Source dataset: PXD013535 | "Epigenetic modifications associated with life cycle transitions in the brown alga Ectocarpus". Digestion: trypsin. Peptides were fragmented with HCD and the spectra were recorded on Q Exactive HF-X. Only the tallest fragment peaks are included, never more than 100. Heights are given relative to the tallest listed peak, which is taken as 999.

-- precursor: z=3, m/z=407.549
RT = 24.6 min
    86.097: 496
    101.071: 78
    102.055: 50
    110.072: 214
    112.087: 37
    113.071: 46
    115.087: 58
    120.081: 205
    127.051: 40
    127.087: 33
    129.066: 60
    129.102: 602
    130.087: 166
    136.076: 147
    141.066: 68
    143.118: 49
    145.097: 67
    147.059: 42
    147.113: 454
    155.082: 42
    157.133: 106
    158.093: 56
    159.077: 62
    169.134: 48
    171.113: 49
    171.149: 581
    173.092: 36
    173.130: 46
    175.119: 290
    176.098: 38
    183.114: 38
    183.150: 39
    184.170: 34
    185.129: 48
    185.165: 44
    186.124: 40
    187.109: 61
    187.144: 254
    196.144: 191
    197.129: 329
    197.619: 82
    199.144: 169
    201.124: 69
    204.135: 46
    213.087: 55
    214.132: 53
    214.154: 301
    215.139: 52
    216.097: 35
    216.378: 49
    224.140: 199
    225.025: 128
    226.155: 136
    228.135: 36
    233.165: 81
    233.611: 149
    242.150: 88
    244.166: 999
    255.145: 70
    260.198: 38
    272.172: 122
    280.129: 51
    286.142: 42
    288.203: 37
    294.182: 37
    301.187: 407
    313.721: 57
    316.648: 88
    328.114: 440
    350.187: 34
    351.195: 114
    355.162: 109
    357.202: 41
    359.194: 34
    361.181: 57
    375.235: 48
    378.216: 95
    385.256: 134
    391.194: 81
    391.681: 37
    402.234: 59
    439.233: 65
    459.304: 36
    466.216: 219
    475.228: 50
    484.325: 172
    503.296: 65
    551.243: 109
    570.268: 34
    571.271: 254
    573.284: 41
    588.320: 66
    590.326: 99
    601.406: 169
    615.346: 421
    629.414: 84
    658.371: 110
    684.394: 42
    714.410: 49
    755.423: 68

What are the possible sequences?
  GRHDPC[Propionamide]VLPR	90%

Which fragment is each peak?
86.10 = L/I immonium, 110.07 = H immonium, 112.09 = R-NH3 immonium, 158.09 = y1-NH3, 175.12 = y1, 176.10 = b3^2, 214.13 = b2, 233.61 = b4^2, 255.15 = y2-NH3, 272.17 = y2, 378.22 = y6^2, 385.26 = y3, 466.22 = b4, 484.33 = y4, 658.37 = y5, 755.42 = y6

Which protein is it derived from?
chorismate synthase (Esi_0031_0082, D8LKW5), residues 371 to 380.

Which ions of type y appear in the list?
y1, y2, y3, y4, y5 and y6.

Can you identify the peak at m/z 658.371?
At m/z 658.371 the ion is y5, which denotes the last 5 residues (CVLPR), charge 1+.

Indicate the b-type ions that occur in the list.
b2, b3 and b4.